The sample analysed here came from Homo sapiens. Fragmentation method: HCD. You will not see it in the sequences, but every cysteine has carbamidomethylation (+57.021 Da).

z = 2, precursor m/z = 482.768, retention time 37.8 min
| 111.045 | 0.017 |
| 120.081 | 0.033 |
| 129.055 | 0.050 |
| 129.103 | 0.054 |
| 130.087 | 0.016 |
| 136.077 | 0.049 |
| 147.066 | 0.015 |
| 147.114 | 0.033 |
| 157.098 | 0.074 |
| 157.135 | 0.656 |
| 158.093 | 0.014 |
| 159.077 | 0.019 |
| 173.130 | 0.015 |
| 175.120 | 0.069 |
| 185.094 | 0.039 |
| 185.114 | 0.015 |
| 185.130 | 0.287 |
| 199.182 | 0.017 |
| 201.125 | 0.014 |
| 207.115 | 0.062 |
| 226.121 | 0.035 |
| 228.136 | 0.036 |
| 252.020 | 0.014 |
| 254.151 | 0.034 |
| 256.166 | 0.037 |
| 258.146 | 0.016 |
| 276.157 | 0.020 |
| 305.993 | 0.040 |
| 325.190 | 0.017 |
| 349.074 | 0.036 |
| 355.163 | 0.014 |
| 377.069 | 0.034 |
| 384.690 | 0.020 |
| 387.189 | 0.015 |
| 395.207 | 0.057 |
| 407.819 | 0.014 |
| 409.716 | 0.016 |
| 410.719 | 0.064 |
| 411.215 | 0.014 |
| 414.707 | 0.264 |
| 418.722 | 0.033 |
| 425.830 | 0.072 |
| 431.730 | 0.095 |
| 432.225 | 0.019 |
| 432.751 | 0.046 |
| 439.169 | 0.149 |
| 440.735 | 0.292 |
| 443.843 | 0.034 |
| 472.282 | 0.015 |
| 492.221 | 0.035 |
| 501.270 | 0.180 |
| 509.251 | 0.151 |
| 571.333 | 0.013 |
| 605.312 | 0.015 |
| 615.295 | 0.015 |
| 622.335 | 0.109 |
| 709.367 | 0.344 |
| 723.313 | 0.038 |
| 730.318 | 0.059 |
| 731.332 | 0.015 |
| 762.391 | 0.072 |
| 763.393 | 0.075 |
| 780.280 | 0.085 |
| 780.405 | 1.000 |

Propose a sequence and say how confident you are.
AIASLNGYR
Match probability: 0.99

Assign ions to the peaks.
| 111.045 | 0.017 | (?)
| 120.081 | 0.033 | (?)
| 129.055 | 0.050 | (?)
| 129.103 | 0.054 | (?)
| 130.087 | 0.016 | (?)
| 136.077 | 0.049 | (imm Y)
| 147.066 | 0.015 | (?)
| 147.114 | 0.033 | (?)
| 157.098 | 0.074 | (?)
| 157.135 | 0.656 | (a2)
| 158.093 | 0.014 | (y1-17)
| 159.077 | 0.019 | (internal-AS)
| 173.130 | 0.015 | (internal-SL-28)
| 175.120 | 0.069 | (y1)
| 185.094 | 0.039 | (?)
| 185.114 | 0.015 | (?)
| 185.130 | 0.287 | (b2)
| 199.182 | 0.017 | (?)
| 201.125 | 0.014 | (internal-SL)
| 207.115 | 0.062 | (?)
| 226.121 | 0.035 | (?)
| 228.136 | 0.036 | (internal-LN)
| 252.020 | 0.014 | (?)
| 254.151 | 0.034 | (?)
| 256.166 | 0.037 | (b3)
| 258.146 | 0.016 | (?)
| 276.157 | 0.020 | (?)
| 305.993 | 0.040 | (?)
| 325.190 | 0.017 | (b4-18)
| 349.074 | 0.036 | (?)
| 355.163 | 0.014 | (?)
| 377.069 | 0.034 | (?)
| 384.690 | 0.020 | (?)
| 387.189 | 0.015 | (?)
| 395.207 | 0.057 | (y3)
| 407.819 | 0.014 | (?)
| 409.716 | 0.016 | (?)
| 410.719 | 0.064 | (?)
| 411.215 | 0.014 | (?)
| 414.707 | 0.264 | (?)
| 418.722 | 0.033 | (?)
| 425.830 | 0.072 | (?)
| 431.730 | 0.095 | (?)
| 432.225 | 0.019 | (?)
| 432.751 | 0.046 | (?)
| 439.169 | 0.149 | (?)
| 440.735 | 0.292 | (?)
| 443.843 | 0.034 | (?)
| 472.282 | 0.015 | (?)
| 492.221 | 0.035 | (y4-17)
| 501.270 | 0.180 | (?)
| 509.251 | 0.151 | (y4)
| 571.333 | 0.013 | (?)
| 605.312 | 0.015 | (y5-17)
| 615.295 | 0.015 | (?)
| 622.335 | 0.109 | (y5)
| 709.367 | 0.344 | (y6)
| 723.313 | 0.038 | (?)
| 730.318 | 0.059 | (?)
| 731.332 | 0.015 | (?)
| 762.391 | 0.072 | (y7-18)
| 763.393 | 0.075 | (?)
| 780.280 | 0.085 | (?)
| 780.405 | 1.000 | (y7)